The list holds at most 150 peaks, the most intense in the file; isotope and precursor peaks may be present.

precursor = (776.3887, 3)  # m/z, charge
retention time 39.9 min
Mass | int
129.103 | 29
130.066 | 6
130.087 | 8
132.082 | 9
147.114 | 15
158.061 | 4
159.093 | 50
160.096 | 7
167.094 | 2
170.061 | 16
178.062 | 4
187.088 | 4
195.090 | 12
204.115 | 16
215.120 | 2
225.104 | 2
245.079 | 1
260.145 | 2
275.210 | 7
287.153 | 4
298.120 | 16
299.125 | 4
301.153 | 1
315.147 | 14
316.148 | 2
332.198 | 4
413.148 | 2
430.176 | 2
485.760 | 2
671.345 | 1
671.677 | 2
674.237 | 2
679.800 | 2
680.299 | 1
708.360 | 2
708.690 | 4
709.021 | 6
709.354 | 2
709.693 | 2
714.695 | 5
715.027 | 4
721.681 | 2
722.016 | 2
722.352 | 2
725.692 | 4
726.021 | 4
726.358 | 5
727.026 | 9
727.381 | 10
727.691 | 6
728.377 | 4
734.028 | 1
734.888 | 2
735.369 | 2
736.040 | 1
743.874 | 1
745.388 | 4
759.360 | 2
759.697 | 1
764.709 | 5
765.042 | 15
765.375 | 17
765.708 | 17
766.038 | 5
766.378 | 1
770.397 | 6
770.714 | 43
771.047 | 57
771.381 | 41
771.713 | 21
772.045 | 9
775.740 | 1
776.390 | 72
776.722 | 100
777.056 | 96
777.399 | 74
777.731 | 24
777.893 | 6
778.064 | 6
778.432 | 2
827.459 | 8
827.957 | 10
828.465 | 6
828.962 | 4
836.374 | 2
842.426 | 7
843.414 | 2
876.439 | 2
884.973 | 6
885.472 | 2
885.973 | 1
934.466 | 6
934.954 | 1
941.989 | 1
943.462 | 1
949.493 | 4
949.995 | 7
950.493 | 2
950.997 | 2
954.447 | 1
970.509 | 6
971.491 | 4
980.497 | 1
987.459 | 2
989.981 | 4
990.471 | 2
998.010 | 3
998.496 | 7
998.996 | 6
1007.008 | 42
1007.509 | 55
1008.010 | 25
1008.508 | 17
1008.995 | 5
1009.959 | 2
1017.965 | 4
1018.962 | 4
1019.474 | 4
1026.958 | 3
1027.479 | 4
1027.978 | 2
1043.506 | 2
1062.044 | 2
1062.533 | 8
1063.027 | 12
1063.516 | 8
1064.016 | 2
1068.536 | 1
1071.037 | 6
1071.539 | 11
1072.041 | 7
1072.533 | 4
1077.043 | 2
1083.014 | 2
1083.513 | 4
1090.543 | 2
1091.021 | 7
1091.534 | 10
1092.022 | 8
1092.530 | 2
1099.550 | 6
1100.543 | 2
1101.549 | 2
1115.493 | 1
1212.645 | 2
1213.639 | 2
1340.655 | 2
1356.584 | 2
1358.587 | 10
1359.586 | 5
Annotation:
  147.114 y1 +K
  275.210 y2 +K
  727.381 y6
  970.509 y8 +KD
  485.760 y8 2+
  1099.550 y9 +E
  1212.645 y10 +L
  827.459 y14 2+
  884.973 y15 2+ +D
  949.493 y16 2+ +E
  1007.008 y17 2+ +D
  671.677 y17 3+
  1071.037 y18 2+ +Q
  315.147 b2 +WQ
  430.176 b3 +D
  987.459 b8
  1091.021 b18 2+
  129.103 y1-H2O
  130.087 y1-NH3
  998.010 y17-H2O 2+
  998.496 y17-NH3 2+
  1062.533 y18-NH3 2+
  298.120 b2-NH3
  413.148 b3-NH3
  1017.965 b17-H2O 2+
  287.153 a2
  770.714 p-NH3 3+
  776.390 p 3+
  245.079 internal DE
  260.145 internal MK
  301.153 internal DGK
  159.093 imm W
  160.096 imm W 13C
  299.125 b2-NH3 13C
  316.148 b2 13C
  771.047 p-NH3 3+ 13C
  771.381 p-NH3 3+ 13C2
  771.713 p-NH3 3+ 13C3
  776.722 p 3+ 13C
  777.056 p 3+ 13C2
  827.957 y14 2+ 13C
  828.465 y14 2+ 13C2
  828.962 y14 2+ 13C3
  885.472 y15 2+ 13C
  885.973 y15 2+ 13C2
  949.995 y16 2+ 13C
  950.493 y16 2+ 13C2
  950.997 y16 2+ 13C3
  998.996 y17-NH3 2+ 13C
  1007.509 y17 2+ 13C
  1008.010 y17 2+ 13C2
  1008.508 y17 2+ 13C3
  1063.027 y18-NH3 2+ 13C
  1071.539 y18 2+ 13C
  1072.041 y18 2+ 13C2
  1213.639 y10 13C
Top candidate: WQDEDGKKQLEKDFSSMKK
ID confidence: 0.99
Elemental formula: C101H159N27O34S; Calculated mass: 2326.1263 Da; Precursor error: +7.7 ppm; Cleavages seen: 12 of 18; Source protein: Large ribosomal subunit protein uL3 (RPL3, P39023); Location: 137-155; Organism: Homo sapiens; Order taken from the database: G6-K8, K12-D13, F14-M17

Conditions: The sample material stems from Homo sapiens. Conditions of this sample: extract: whole proteome; method: triplex SILAC (light/medium/heavy), basic reversed-phase fractionation, Q Exactive; silac mix: light DMSO, medium lenalidomide 1 uM, heavy lenalidomide 10 uM; fraction: 23. Proteins were cut into peptides with trypsin. Fragmentation used: HCD.